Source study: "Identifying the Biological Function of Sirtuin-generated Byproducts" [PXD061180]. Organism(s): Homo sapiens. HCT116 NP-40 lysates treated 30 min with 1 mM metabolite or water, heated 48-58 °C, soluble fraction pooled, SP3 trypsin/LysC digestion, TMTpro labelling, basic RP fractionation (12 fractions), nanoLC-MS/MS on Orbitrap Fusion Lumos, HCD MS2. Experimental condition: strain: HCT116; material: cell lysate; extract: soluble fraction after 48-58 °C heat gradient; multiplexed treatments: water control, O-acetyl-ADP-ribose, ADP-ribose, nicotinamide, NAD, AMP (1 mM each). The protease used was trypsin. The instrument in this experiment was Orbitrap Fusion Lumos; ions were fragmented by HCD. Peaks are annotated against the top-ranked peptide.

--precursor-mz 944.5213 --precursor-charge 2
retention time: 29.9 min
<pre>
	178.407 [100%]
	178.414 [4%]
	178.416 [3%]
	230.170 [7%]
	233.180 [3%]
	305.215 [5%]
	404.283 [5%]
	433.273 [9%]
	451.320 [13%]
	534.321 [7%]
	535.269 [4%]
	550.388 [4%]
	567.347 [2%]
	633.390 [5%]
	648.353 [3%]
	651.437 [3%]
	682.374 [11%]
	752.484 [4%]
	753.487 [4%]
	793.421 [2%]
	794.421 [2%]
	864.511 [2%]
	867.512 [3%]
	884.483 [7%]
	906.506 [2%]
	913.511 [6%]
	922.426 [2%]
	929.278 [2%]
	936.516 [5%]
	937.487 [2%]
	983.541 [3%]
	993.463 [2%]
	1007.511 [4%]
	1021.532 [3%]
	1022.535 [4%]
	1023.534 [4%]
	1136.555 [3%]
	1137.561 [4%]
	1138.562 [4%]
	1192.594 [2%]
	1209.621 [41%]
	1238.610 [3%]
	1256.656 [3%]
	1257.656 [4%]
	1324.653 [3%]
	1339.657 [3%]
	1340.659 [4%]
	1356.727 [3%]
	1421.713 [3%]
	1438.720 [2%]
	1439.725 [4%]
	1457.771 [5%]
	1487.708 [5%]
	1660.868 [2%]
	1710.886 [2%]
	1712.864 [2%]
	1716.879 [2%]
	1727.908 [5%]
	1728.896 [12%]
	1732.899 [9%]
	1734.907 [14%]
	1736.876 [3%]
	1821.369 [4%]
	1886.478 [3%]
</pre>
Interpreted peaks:
y1 451.32
y2 550.39
y3 651.44
y4 752.48
y5 867.51
b1 433.27
b2 534.32
b3 633.39
b4 793.42
b5 906.51
b6 1021.53
b7 1136.56
tag ion 305.22
b4 isotope 794.42
b7 isotope 1137.56
b7 2nd isotope 1138.56
Candidate: [TMTpro]-QTVC[Carbamidomethyl]LDDTTVK[TMTpro]
Confidence: 0.99
Lower-ranked matches: -
Mods: a TMTpro tag on the N-terminus, carbamidomethylation on C4 and a TMTpro tag on K11
Formula: C68[13C]14H140N16[15N]4O27S
Calculated monoisotopic mass: 1887.0269 Da
Mass error: +0.6 ppm
Cleavages seen: 10 of 10
Measured neutral mass: 1887.028 Da
Peptide ends: one end was not made by the enzyme